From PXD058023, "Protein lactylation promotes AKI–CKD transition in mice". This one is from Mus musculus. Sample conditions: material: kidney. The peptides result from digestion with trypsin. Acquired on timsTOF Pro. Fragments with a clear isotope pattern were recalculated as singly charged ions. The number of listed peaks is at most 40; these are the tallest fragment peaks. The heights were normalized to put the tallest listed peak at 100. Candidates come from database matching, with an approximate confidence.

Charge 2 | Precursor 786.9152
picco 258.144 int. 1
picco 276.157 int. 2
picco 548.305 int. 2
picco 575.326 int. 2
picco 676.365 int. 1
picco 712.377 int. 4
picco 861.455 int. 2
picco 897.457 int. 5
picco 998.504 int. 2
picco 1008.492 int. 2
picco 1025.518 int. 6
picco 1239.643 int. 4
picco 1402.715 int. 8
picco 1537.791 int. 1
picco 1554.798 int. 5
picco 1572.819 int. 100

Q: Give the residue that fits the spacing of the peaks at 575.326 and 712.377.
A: The gap amounts to 137.051; the matching residue is histidine (H) at residue mass 137.059.

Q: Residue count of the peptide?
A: The peptide is 12 residues long.

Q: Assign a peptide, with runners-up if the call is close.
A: GLYK[hydroxyisobutyryl]QGQHWLEK (90%)

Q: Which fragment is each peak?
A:
1572.819  precursor+
1402.715  y10+
1025.518  y8+
897.457  y7+
712.377  y5+
1239.643  y9+
1008.492  y8-NH3+
548.305  b4+
575.326  y4+
861.455  b7+
276.157  y2+
998.504  b8+
676.365  b5+
258.144  y2-H2O+